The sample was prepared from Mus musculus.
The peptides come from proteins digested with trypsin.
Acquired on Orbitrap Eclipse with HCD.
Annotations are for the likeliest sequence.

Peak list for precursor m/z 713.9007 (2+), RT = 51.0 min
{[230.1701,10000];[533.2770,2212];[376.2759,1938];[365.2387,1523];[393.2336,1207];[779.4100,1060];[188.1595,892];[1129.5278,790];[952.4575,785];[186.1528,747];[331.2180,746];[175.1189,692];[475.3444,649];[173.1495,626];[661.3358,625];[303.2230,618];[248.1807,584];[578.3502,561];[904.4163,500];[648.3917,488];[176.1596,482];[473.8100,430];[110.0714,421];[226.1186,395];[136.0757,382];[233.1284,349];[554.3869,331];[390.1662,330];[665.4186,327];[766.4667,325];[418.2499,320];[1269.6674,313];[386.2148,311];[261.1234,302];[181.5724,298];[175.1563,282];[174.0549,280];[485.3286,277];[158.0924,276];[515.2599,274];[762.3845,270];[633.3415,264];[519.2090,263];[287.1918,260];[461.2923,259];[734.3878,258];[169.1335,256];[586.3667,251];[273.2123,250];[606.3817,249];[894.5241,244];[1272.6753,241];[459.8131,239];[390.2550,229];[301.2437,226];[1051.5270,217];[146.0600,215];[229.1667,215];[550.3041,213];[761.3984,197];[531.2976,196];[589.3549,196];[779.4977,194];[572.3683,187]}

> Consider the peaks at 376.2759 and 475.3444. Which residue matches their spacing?
The spacing of 99.0685 matches valine (V), whose residue mass is 99.0684.

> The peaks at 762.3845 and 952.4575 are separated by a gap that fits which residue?
The spacing of 190.0730 matches tryptophan (W) with oxidation to kynurenine, whose residue mass is 190.0742.

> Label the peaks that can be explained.
* 376.28 = y1 +K[TMT6plex]
* 475.34 = y2 +V
* 665.42 = y3 +W[Trp->Kynurenin]
* 766.47 = y4 +T
* 894.52 = y5 +Q
* 331.22 = b1 +[TMT6plex]-T
* 418.25 = b2 +S
* 533.28 = b3 +D
* 661.34 = b4 +Q
* 762.38 = b5 +T
* 952.46 = b6 +W[Trp->Kynurenin]
* 1051.53 = b7 +V
* 648.39 = y3-NH3
* 303.22 = a1
* 390.26 = a2
* 633.34 = a4
* 734.39 = a5
* 230.17 = intact tag

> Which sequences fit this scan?
[TMT6plex]-TSDQTW[Trp->Kynurenin]VK[TMT6plex]
Reliability: 90%
Also possible: none close